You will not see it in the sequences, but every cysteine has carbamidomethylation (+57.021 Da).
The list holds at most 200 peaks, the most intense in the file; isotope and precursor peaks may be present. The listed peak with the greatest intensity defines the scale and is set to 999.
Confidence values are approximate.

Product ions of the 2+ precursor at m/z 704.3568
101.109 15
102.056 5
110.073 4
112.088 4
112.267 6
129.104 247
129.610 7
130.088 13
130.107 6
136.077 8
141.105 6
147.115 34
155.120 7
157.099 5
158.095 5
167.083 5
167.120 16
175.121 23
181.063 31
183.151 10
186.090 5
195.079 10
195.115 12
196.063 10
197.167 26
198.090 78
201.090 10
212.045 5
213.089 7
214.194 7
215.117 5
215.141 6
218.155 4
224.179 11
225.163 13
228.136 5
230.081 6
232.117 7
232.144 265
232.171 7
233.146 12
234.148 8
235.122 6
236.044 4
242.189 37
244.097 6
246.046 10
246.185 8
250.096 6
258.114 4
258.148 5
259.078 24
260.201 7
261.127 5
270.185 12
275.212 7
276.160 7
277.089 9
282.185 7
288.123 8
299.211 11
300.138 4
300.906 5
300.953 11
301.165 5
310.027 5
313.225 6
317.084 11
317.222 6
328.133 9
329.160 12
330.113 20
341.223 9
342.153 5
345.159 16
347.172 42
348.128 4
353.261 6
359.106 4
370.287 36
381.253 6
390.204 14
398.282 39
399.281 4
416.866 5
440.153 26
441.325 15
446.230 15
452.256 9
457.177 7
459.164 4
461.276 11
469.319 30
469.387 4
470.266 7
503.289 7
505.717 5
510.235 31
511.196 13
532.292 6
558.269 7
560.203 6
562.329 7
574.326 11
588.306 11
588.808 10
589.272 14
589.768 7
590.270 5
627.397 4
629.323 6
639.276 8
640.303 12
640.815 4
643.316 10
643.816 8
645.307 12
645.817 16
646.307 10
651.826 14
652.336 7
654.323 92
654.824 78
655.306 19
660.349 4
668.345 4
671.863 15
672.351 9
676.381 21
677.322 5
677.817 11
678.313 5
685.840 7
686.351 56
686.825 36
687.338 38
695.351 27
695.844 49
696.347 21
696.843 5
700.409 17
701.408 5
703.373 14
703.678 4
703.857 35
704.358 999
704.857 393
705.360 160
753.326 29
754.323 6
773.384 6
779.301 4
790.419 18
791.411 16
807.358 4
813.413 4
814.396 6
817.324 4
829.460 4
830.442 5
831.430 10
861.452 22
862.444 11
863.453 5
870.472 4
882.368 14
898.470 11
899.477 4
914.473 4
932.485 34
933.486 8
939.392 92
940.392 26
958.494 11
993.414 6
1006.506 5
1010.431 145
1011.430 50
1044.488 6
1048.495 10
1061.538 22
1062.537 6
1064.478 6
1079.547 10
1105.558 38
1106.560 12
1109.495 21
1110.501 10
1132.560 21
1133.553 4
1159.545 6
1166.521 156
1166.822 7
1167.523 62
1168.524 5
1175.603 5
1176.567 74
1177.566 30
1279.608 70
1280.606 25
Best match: KLGVAGENEYN[Deamidated]GR
Confidence: 99%
PTMs: deamidation on N11
Molecular formula: C59H94N18O22
Mass error: +14.2 ppm
Matched intensity: 68%
Backbone bonds with an ion: 12 of 12
Order taken from the database: none
Ion assignments:
704.358 p^2
704.857 p^2 iso1
232.144 y2
129.104 internal GV-28
705.360 p^2 iso2
1166.521 y11
1010.431 y9
939.392 y8
1176.567 b11
1279.608 y12
1167.523 y11 iso1
1011.430 y9 iso1
695.844 p-17^2
347.172 y3
398.282 b4
242.189 b2
370.287 a4
510.235 y4
469.319 b5
1177.566 b11 iso1
753.326 y6
695.351 p-18^2
940.392 y8 iso1
1280.606 y12 iso1
175.121 y1
1061.538 b10
696.347 p-17^2 iso1
1109.495 y10
101.109 a1
441.325 a5
882.368 y7
225.163 b2-17
233.146 y2 iso1
270.185 internal LGV
640.303 y12^2
329.160 y3-18
299.211 b3
224.179 b2-18
898.470 b9
1110.501 y10 iso1
341.223 internal LGVA
639.276 y5
136.077 imm Y
282.185 b3-17
214.194 a2
381.253 b4-17
754.323 y6 iso1
244.097 internal EN
1159.545 b11-17
130.107 internal GV-28 iso1
1062.537 b10 iso1
158.095 y1-17
102.056 imm E
1168.524 y11 iso2
505.717 y9^2
228.136 internal GVA
157.099 internal GV
215.117 y2-17
696.843 p-17^2 iso2
112.088 imm R-17
899.477 b9 iso1
870.472 a9
258.114 internal AGE

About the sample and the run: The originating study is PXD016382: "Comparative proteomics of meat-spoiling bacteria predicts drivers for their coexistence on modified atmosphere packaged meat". The sample: material: bacterial cells; medium: meat simulation medium; time: exponential growth phase. For digestion, trypsin was used. The peptide ions were fragmented by HCD; the mass spectrometer was Q Exactive HF-X.